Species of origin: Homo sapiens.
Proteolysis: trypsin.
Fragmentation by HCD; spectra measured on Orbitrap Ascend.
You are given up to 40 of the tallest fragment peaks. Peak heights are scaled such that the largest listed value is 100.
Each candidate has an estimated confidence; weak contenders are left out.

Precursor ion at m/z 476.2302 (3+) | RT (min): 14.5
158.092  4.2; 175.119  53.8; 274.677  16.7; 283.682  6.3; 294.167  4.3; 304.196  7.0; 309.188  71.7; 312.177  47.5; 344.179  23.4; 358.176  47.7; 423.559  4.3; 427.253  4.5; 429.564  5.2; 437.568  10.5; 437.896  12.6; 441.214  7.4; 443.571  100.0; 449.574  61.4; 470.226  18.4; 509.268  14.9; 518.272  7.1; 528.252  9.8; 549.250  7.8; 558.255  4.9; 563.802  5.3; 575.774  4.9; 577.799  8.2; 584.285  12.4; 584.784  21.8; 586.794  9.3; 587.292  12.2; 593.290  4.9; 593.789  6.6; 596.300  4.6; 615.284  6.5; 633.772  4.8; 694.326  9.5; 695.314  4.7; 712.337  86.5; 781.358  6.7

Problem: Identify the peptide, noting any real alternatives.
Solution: (+304.21)-SRS(+79.97)PSSEHR
P(correct): 99%

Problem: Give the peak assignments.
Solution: 158.09 (y1-NH3); 175.12 (y1); 274.68 (b2++); 294.17 (y2-H2O); 309.19 (b3-H3PO4++); 312.18 (y2); 358.18 (b3++); 443.57 (precursor-H3PO4+++); 470.23 (precursor-H2O+++); 509.27 (b7-H3PO4++); 528.25 (y4); 549.25 (b7-H2O++); 558.26 (b7++); 577.80 (b8-H3PO4++); 615.28 (y5); 694.33 (y6-H2O); 695.31 (y6-NH3); 712.34 (y6); 781.36 (y7-H3PO4)

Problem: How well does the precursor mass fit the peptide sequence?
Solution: Calc. m/z 476.2302, error +0.1 ppm.

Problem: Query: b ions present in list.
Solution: b2, b3 and b7.

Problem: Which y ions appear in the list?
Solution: y1, y2, y4, y5 and y6.

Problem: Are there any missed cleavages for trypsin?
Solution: 1, C-terminal to R2.